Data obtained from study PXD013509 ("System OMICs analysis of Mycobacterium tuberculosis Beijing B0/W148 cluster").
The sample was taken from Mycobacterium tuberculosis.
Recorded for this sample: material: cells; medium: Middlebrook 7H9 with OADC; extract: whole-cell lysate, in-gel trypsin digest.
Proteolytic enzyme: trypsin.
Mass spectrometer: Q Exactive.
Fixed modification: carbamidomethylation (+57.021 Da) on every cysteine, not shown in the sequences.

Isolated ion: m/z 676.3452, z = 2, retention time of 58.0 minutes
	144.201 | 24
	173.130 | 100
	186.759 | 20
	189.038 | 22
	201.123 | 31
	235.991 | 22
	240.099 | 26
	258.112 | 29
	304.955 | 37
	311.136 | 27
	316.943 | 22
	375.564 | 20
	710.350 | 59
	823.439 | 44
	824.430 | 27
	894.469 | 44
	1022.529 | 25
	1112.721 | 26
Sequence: SLEQALFTAESR (0.90)
Modified residues: none
Monoisotopic mass: 1350.6779 Da
Intensity explained: 50%
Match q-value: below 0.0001
Organism: Mycobacterium tuberculosis
Neutral mass: 1350.676 Da
Fragment ions: 173.130 (a2), 201.123 (b2), 710.350 (y6), 823.439 (y7), 894.469 (y8), 1022.529 (y9)